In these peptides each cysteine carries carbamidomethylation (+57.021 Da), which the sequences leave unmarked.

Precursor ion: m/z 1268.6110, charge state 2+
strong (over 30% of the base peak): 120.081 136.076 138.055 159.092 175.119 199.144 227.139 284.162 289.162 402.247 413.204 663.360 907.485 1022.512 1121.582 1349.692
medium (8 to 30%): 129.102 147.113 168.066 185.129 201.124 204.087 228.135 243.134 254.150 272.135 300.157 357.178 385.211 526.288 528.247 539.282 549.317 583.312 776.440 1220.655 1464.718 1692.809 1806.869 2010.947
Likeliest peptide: [Delta:H(2)C(2)]-SLGELGFNNNDEVVDMINFINR, probability 0.85; or none of these, probability 0.15
Calculated monoisotopic mass: 2535.2064 Da | Precursor error: +0.4 ppm | Source protein: HEAT repeat domain-containing protein (TDE_2349, Q73K73) | Protein's organism: Treponema denticola | Measured neutral mass: 2535.207 Da
Interpreted peaks: imm(F) = 120.08; y1 = 175.12; a2 = 199.14; b2 = 227.14; int. IN = 228.14; int. EL = 243.13; y2-NH3 = 272.14; b3 = 284.16; y2 = 289.16; int. LGE = 300.16; int. GELG = 357.18; a4 = 385.21; y3 = 402.25; b4 = 413.20; b5 = 526.29; y4 = 549.32; b6 = 583.31; y5 = 663.36; y6 = 776.44; y7 = 907.49; y8 = 1022.51; y9 = 1121.58; y10 = 1220.66; y11 = 1349.69; y12 = 1464.72; y14 = 1692.81; y15 = 1806.87; y17 = 2010.95

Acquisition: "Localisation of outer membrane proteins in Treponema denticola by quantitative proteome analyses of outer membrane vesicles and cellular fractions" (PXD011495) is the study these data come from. The sample derives from Treponema denticola ATCC 35405. Conditions of this sample: strain: ATCC 35405. Protease used: trypsin. Spectra were recorded on Q Exactive using HCD fragmentation.